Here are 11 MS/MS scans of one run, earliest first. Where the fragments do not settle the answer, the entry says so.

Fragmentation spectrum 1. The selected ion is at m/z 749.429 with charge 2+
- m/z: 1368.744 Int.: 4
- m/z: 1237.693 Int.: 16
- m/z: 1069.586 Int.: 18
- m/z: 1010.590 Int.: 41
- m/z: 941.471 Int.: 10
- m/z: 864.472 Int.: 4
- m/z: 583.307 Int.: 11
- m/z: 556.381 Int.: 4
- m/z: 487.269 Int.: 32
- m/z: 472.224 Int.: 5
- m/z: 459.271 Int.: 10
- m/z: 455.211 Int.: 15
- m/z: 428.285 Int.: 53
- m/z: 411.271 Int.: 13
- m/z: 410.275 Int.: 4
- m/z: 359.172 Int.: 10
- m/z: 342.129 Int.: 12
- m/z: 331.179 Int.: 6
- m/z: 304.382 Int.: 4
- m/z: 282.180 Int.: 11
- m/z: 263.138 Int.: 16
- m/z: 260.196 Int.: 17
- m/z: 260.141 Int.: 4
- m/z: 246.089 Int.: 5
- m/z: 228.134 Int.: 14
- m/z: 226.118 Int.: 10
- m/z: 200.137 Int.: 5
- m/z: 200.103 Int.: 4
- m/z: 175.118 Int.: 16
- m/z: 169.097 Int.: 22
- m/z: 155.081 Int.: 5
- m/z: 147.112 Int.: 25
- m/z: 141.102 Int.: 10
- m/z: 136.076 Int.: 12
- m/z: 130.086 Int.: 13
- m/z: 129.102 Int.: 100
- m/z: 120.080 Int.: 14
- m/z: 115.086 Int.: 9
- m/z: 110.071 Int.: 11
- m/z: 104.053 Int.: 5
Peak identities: 129.102 = y1-H2O; 428.285 = y4; 1010.590 = y9; 487.269 = b5; 147.112 = y1; 169.097 = internal PA; 1069.586 = b10; 260.196 = y2; 1237.693 = y12; 455.211 = internal LPDE; 228.134 = internal GGL; 130.086 = y1-NH3; 342.129 = internal PDE; 282.180 = internal PAL; 583.307 = internal PDELK; 459.271 = a5; 941.471 = b9; 359.172 = internal MGGL; 141.102 = internal PA-CO; 104.053 = immonium M; 246.089 = internal MGG; 260.141 = b2; 410.275 = y4-H2O; 1368.744 = y13; 556.381 = y5
Best hit: KMGGLPDELKPALK with an M+1 precursor [0.99]
PTMs: none
Molecular formula: C67H117N17O19S
From protein: Uncharacterized protein (PCOR1329_LOCUS64377, A0ABN9W615)
Residues the ladder does not order: G3-L5, P6-L9, P11-A12

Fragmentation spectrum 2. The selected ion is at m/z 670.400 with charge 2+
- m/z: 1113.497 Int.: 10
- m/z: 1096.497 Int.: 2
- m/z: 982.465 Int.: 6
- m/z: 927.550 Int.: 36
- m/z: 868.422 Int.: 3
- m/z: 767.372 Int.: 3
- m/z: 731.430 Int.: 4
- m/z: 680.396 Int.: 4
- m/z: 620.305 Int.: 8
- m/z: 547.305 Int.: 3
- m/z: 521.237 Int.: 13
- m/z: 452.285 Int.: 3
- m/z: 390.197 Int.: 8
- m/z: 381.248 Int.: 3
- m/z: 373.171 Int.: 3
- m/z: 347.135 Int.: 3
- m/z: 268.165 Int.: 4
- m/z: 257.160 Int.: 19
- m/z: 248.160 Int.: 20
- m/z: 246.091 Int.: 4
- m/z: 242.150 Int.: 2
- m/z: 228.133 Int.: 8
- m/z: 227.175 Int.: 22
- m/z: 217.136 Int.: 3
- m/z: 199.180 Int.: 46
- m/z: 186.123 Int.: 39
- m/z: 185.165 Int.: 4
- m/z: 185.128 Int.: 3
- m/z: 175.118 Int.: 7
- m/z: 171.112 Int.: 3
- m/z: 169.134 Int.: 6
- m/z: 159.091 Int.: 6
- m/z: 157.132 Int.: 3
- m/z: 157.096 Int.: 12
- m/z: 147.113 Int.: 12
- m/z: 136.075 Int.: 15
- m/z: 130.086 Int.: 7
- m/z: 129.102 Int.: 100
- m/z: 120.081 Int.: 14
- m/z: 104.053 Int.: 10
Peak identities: 129.102 = a1; 186.123 = internal GK; 927.550 = y9; 248.160 = y2; 257.160 = a3; 147.113 = y1; 157.096 = b1; 228.133 = b2; 130.086 = y1-NH3; 268.165 = internal PVA; 680.396 = b7; 731.430 = y7; 185.128 = internal AI; 452.285 = internal PVAIA; 381.248 = internal PVAI; 547.305 = y5; 157.132 = internal AI-CO; 171.112 = internal VA
Best hit: (carb)-IAGKPVAIALDTK [0.85]
PTMs: carbamylation on the N-terminus
Molecular formula: C60H106N16O18
Residues the ladder does not order: G3-K4, P5-V6, A9-D11

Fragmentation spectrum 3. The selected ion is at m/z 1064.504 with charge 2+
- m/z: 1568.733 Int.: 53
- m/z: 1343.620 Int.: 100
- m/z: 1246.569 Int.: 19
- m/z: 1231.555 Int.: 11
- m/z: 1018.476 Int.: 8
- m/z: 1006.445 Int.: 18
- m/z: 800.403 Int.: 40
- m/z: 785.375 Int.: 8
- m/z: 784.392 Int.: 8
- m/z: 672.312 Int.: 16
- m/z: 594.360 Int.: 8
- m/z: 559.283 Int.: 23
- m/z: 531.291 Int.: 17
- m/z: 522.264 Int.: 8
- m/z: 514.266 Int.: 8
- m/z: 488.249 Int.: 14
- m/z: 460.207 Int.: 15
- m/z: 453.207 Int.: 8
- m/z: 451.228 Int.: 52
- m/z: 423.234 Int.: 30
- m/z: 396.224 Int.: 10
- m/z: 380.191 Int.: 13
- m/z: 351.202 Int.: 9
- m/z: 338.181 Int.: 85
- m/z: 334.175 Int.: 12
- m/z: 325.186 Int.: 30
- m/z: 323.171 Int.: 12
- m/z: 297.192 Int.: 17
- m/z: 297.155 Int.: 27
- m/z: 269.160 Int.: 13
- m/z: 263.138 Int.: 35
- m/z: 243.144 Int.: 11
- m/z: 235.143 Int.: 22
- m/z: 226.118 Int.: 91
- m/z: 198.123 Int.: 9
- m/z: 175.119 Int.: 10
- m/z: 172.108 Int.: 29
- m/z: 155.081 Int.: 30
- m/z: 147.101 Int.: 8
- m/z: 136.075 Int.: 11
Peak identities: 1343.620 = y11; 226.118 = internal APG; 338.181 = y2; 1568.733 = y14; 451.228 = internal PGAPGA; 800.403 = y6; 263.138 = b2; 155.081 = internal PG; 297.155 = internal APGA; 559.283 = b6; 235.143 = a2; 1246.569 = y10; 531.291 = a6; 672.312 = y11^2+; 488.249 = b5; 380.191 = internal PGAPG; 323.171 = internal PGAP; 334.175 = b3; 136.075 = immonium Y; 175.119 = y1; 784.392 = b9; 453.207 = y3; 1018.476 = y8
Best hit: VYAPGAPGAPPMSMPHLDYR with an M+1 precursor [0.90]
PTMs: none
Molecular formula: C96H143N25O26S2
From protein: Malate dehydrogenase (quinone) (PCOR1329_LOCUS59276, A0ABN9VLV4)
Residues the ladder does not order: V1-Y2, P4-G5, P7-A9, P11-M12, S13-M14, P15-L17

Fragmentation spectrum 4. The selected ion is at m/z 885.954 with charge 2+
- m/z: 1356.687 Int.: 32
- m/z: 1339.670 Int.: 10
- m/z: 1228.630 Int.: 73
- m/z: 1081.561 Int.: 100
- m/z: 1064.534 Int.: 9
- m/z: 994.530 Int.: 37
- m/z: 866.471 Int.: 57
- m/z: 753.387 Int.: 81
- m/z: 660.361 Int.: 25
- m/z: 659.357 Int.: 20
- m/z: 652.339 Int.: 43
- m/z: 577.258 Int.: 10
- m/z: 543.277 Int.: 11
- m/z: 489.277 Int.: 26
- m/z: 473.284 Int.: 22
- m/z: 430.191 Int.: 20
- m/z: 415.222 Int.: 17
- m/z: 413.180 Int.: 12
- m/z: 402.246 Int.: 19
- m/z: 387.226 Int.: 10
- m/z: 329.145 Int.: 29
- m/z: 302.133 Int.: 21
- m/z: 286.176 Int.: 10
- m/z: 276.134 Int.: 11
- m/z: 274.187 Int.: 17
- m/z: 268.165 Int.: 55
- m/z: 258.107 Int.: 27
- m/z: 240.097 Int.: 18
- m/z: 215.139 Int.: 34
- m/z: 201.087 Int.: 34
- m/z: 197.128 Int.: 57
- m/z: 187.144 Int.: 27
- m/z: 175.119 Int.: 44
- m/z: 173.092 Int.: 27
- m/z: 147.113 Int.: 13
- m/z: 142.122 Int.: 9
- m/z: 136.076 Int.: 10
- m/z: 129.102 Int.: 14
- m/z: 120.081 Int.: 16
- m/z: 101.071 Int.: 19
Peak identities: 1081.561 = y9; 753.387 = y6; 1228.630 = y10; 866.471 = y7; 197.128 = b2-H2O; 268.165 = b3-H2O; 175.119 = y1; 652.339 = y5; 994.530 = y8; 201.087 = internal AE; 215.139 = b2; 1356.687 = y11; 329.145 = internal AEQ; 187.144 = a2; 173.092 = internal TA; 258.107 = internal EQ; 489.277 = y4; 302.133 = internal TAE; 430.191 = internal TAEQ; 402.246 = y3; 101.071 = immonium Q; 240.097 = internal EQ-H2O; 415.222 = b4; 274.187 = y2; 120.081 = immonium F; 276.134 = internal QF; 543.277 = b5; 387.226 = a4; 286.176 = b3; 1339.670 = y11-NH3; 136.076 = immonium Y; 1064.534 = y9-NH3
Best hit: ITAEQFSQLTYSQVR [0.99]
PTMs: none
Molecular formula: C78H123N21O26
Residues the ladder does not order: I1-T2

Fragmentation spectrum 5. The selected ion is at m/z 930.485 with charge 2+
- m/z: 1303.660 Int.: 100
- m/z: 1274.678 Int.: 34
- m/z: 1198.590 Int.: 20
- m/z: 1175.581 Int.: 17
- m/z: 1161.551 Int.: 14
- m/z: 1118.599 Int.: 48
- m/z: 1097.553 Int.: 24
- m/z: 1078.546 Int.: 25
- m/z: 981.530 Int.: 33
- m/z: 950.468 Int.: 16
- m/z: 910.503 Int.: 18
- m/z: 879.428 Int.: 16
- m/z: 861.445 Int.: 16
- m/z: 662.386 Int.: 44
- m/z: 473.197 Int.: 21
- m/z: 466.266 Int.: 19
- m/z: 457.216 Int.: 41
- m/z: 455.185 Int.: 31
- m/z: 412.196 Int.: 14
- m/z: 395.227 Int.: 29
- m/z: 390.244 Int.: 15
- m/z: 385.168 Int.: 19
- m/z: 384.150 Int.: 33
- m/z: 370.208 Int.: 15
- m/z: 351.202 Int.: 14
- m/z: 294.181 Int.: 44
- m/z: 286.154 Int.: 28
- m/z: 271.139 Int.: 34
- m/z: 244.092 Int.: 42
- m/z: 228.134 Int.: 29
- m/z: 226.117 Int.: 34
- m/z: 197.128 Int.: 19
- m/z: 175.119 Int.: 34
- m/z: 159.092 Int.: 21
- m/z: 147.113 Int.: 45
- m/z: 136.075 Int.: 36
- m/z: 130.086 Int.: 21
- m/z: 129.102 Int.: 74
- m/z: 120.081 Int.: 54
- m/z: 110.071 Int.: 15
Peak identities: 120.081 = immonium F; 244.092 = b3; 457.216 = internal HAFT; 175.119 = y1; 384.150 = b5-H2O; 455.185 = b6-H2O; 1097.553 = b12; 473.197 = b6; 1198.590 = b13; 950.468 = b11; 879.428 = b10; 110.071 = immonium H
Best hit: DGAASALGVHAFTPVAAFR with an M+2 precursor [0.75]; else VWNGVPQPSELFDSKR with an M+1 precursor [0.05]
More than one peptide fits the precursor and some of the fragments.

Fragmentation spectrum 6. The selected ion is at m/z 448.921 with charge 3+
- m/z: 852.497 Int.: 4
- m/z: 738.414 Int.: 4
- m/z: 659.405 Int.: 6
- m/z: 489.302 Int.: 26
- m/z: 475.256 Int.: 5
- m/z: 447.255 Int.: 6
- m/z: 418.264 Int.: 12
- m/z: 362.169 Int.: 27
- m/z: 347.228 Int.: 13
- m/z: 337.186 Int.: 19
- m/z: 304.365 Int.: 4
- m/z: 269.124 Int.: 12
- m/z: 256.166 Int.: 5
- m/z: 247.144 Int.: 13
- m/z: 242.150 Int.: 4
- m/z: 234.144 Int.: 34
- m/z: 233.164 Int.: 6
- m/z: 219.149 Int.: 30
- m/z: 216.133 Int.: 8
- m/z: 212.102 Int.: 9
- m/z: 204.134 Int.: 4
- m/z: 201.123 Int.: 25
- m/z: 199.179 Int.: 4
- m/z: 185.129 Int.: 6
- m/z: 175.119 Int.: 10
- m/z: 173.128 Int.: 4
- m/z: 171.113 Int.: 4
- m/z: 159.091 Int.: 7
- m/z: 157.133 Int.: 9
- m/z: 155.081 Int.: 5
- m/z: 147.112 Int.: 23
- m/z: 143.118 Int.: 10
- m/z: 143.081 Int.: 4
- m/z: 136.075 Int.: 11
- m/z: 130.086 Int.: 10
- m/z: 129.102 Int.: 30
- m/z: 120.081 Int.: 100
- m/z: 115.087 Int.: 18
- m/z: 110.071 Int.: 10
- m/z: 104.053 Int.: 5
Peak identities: -
Best hit: no peptide assigned

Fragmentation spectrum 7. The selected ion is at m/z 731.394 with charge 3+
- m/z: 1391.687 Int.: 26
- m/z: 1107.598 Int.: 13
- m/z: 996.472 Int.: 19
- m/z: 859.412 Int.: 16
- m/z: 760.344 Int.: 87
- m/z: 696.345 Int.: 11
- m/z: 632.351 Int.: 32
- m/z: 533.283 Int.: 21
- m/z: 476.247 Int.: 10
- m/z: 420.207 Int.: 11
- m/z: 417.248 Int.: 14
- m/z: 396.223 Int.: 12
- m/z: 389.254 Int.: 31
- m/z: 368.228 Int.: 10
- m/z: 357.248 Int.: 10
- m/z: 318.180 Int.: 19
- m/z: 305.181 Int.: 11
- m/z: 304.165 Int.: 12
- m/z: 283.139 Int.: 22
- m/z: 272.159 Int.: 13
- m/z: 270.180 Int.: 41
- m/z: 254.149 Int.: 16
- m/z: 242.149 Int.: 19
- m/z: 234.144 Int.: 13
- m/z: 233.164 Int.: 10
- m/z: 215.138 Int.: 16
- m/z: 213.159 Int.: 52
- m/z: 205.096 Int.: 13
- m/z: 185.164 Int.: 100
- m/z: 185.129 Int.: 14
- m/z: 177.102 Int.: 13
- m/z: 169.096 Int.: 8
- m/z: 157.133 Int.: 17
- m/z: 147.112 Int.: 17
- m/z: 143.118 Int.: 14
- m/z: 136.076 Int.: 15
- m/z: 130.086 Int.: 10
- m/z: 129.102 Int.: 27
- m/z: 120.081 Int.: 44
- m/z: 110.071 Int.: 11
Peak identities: -
Best hit: unknown

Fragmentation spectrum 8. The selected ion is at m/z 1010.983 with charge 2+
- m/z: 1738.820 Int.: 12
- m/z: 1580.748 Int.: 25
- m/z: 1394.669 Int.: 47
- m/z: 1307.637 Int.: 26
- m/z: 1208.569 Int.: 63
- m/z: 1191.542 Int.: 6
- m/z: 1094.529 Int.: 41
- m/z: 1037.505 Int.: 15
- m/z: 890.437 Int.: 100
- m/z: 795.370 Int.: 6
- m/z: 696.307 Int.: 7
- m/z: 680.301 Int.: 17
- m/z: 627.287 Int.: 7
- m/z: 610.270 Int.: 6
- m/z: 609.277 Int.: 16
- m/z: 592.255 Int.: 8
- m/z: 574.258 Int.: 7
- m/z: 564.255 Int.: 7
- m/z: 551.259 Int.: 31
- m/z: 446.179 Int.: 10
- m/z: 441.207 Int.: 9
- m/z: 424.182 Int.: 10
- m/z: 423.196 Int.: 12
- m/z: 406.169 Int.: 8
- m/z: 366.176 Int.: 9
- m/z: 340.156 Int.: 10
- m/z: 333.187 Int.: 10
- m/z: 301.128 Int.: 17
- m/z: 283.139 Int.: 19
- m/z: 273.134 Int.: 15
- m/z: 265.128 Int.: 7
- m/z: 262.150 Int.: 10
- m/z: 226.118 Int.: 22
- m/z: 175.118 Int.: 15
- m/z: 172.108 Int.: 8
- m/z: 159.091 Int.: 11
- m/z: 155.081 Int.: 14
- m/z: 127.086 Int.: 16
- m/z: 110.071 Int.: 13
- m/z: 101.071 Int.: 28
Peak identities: 890.437 = y8; 1208.569 = y11; 1394.669 = y13; 1094.529 = y10; 551.259 = y5; 101.071 = immonium Q; 1307.637 = y12; 1580.748 = y14; 226.118 = internal PQ; 283.139 = b3; 680.301 = y6; 127.086 = a2; 609.277 = b6-H2O; 175.118 = y1; 1037.505 = y9; 155.081 = b2; 423.196 = b5-H2O; 1738.820 = y16; 159.091 = immonium W; 340.156 = b4; 333.187 = y3; 424.182 = b5-NH3; 262.150 = y2; 441.207 = b5; 696.307 = b7-H2O; 265.128 = b3-H2O; 627.287 = b6; 1191.542 = y11-NH3; 795.370 = b8-H2O
Best hit: GPQGTWSVNGFPIESMASR [0.75]

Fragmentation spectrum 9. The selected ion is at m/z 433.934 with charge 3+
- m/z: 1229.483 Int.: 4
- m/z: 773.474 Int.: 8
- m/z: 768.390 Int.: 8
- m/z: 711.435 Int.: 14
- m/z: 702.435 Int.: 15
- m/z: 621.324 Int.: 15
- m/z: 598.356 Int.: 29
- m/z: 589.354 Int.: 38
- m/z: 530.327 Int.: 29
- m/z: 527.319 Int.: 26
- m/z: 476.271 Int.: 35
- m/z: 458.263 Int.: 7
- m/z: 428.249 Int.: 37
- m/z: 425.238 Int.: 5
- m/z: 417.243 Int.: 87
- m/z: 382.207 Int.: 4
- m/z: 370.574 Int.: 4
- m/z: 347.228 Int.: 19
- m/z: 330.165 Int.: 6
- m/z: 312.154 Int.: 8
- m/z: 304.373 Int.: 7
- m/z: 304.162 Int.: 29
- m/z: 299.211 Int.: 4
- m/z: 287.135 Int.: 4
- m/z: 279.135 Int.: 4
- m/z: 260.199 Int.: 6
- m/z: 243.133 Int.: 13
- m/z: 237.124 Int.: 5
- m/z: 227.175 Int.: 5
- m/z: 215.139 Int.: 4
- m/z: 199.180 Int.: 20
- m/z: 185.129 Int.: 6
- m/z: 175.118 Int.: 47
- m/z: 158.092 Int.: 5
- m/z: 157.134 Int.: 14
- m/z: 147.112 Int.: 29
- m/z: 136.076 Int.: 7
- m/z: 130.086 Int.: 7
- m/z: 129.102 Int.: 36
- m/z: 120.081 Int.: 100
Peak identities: -
Best hit: no confident match

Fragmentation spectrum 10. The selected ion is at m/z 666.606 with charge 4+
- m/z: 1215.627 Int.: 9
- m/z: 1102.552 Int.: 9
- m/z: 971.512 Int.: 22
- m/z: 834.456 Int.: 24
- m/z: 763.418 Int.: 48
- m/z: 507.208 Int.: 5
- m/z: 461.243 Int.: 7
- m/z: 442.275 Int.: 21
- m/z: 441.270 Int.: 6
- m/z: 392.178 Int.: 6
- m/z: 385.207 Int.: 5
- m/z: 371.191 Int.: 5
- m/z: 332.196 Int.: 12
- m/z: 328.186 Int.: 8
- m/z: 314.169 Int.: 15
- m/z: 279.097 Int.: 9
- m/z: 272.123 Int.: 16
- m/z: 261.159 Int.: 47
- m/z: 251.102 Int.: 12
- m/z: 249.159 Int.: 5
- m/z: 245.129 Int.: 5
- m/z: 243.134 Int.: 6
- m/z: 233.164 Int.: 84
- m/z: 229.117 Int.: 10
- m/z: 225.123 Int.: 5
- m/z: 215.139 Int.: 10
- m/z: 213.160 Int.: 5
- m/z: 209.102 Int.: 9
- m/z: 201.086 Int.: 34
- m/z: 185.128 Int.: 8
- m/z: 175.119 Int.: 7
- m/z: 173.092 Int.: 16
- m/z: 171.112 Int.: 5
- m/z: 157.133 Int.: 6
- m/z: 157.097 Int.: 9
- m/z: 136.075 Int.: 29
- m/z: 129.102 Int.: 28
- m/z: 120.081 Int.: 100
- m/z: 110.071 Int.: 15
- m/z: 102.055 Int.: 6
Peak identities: -
Best hit: no peptide assigned

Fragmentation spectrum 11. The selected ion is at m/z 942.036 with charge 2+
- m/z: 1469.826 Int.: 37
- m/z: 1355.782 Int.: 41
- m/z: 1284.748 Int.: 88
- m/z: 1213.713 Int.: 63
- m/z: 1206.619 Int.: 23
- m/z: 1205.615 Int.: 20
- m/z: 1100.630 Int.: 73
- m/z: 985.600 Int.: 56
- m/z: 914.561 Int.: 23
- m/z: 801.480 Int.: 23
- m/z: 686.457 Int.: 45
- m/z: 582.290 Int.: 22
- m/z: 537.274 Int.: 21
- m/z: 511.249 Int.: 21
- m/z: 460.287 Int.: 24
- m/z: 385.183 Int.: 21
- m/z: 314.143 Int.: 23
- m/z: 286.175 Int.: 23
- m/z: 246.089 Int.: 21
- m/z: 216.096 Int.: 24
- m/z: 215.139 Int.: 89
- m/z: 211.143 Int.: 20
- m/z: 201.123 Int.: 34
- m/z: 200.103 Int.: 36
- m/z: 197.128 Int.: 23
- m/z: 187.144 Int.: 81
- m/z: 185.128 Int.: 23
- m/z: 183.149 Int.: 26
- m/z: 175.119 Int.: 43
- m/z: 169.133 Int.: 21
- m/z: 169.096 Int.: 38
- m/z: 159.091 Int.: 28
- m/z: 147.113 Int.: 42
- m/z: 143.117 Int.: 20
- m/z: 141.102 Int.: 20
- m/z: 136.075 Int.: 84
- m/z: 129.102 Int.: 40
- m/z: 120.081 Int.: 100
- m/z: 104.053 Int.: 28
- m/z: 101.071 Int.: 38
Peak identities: -
Best hit: unassigned

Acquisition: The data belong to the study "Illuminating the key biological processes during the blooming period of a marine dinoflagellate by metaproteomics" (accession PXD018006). Taxon: Prorocentrum donghaiense. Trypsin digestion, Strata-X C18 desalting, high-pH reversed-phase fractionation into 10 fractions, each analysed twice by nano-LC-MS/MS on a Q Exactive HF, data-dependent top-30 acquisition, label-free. The protease here was trypsin. Peptides were fragmented with HCD and the spectra were recorded on Q Exactive HF.